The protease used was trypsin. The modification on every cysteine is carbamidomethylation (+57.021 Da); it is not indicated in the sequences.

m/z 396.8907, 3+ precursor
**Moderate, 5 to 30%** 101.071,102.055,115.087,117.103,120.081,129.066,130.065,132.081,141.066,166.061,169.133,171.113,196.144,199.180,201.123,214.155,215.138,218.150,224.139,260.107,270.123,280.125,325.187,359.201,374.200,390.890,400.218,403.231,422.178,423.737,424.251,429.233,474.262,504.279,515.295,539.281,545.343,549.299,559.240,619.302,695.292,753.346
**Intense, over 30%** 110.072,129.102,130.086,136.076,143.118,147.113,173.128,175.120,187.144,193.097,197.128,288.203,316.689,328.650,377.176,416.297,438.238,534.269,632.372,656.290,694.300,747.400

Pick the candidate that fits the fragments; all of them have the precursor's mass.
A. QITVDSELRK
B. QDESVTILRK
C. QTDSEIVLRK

QITVDSELRK, choice A. The number of matched b and y ions is 9 for A, 3 for B and 2 for C.

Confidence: near certain, 99%
Peak labels:
mz,ion
101.071,a1
102.055,immonium E
129.102,y1-18
130.086,y1-17
147.113,y1
214.155,a2
224.139,b2-18
316.689,y5(2+)
325.187,b3-18
374.200,y6(2+)
390.890,parent-18(3+)
416.297,y3
423.737,y7(2+)
424.251,b4-18
429.233,internal-ITVD
474.262,y8(2+)
539.281,b5-18
545.343,y4
632.372,y5
747.400,y6